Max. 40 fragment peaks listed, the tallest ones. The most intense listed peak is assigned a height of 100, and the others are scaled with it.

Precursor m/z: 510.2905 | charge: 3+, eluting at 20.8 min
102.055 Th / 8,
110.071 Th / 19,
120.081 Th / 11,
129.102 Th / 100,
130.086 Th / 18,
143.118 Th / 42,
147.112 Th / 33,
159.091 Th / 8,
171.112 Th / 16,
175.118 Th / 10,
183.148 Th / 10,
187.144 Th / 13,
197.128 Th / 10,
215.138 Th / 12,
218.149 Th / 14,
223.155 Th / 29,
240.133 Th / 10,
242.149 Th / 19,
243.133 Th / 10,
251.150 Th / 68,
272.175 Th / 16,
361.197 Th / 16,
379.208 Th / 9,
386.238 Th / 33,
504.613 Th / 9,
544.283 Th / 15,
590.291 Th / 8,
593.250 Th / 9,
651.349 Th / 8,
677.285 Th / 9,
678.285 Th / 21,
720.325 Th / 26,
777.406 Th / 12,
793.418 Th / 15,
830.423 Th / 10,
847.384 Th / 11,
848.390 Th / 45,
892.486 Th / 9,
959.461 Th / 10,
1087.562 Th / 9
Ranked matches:
  KVTIKEDESLPAAK | 99%
Modified residues: none
Molecular formula: C67H117N17O23
Theoretical neutral mass: 1527.8508 Da
Share of listed intensity explained: 37%
Cleavages seen: 7 of 13
Observed mass: 1527.850 Da
Stretches of unproven order: K1-V2, T3-I4, D7-L10, P11-A12
Explained peaks: [(147.112, "y1+"), (218.149, "y2+"), (386.238, "y4+"), (830.423, "y8+"), (959.461, "y9+"), (1087.562, "y10+"), (544.283, "y10++"), (651.349, "y12++"), (129.102, "y1-H2O+"), (130.086, "y1-NH3+"), (504.613, "prec-NH3+++"), (240.133, "internal PAA"), (102.055, "imm. E")]

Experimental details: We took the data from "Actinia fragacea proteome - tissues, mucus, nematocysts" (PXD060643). Material from Actinia fragacea was analysed. Proteome survey of the sea anemone Actinia fragacea, comparing the venomous nematocyst extract with four tissues (acrorhagi, tentacles, mesenteric filaments, column) and mucus secretion. Nematocysts were isolated from pooled tentacles of specimen batches, and tissues and mucus were dissected from three specimens, to catalogue toxins, antimicrobial peptides and other bioactive proteins. Sample conditions: material: nematocysts; extract: SDT buffer protein extract, trypsin digest. Digestion was done with trypsin. Acquired on Q Exactive HF.